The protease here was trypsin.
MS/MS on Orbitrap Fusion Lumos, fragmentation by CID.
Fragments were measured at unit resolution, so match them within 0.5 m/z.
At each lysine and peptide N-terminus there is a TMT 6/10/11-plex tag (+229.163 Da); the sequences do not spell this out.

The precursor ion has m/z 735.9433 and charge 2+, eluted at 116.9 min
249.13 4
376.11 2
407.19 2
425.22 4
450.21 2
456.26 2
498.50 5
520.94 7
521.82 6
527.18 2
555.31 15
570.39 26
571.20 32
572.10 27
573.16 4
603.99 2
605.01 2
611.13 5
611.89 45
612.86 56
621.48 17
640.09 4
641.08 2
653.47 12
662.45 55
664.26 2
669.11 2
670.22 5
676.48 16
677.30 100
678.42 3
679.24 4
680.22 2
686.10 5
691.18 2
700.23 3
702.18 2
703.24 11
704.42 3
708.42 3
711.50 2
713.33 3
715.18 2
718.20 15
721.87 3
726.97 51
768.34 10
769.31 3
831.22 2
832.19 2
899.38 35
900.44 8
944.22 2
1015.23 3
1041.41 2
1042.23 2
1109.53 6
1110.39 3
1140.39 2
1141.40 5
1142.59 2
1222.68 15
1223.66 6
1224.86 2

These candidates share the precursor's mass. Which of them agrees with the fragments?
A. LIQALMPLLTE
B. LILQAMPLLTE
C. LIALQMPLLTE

Option C. b and y ions matched: 9 for A, 9 for B and 13 for C.

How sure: 99%
Explained peaks: 703.24 -> y6, 831.22 -> y7, 768.34 -> b5, 899.38 -> b6, 1109.53 -> b8, 1222.68 -> b9, 726.97 -> precursor-H2O++, 704.42 -> y6 isotope, 769.31 -> b5 isotope, 900.44 -> b6 isotope, 1223.66 -> b9 isotope